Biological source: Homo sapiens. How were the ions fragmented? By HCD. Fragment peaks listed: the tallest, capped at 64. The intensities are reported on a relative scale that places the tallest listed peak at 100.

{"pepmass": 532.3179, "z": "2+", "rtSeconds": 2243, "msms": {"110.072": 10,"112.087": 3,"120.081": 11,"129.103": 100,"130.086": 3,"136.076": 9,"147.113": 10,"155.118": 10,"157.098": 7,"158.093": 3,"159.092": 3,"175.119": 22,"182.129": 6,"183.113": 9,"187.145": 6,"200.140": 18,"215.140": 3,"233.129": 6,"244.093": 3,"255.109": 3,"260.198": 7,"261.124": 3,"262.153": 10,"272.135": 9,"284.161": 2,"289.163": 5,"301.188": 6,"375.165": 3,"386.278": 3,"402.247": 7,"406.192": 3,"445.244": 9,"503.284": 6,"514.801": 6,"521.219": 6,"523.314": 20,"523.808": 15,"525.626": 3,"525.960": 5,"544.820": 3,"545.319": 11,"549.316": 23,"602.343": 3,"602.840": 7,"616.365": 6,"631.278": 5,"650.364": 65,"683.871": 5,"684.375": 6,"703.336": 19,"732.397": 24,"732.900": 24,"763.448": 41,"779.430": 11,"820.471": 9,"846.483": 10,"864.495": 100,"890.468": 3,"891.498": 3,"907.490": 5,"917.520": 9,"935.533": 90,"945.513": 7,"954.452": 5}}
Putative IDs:
1. KATLTFLNR: near certain, 99%
Mods: none | Chemical formula: C48H82N14O13 | Monoisotopic mass: 1062.6186 Da | Protein match: Oxysterol-binding protein-related protein 5 (OSBPL5, Q9H0X9) | Residues whose order the peaks leave open: none
Matched peaks: y7 at 864.495 | y8 at 935.533 | y5 at 650.364 | y6 at 763.448 | y4 at 549.316 | y1 at 175.119 | prec-H2O^2 at 523.314 | b2 at 200.140 | prec-NH3^2 at 523.808 | immonium F at 120.081 | y7-H2O at 846.483 | y2-NH3 at 272.135 | b2-NH3 at 183.113 | y8-H2O at 917.520 | y3 at 402.247 | internal TL-CO at 187.145 | b3 at 301.188 | b2-H2O at 182.129 | y2 at 289.163 | internal TL at 215.140 | y1-NH3 at 158.093 | immonium R-NH3 at 112.087 | b3-NH3 at 284.161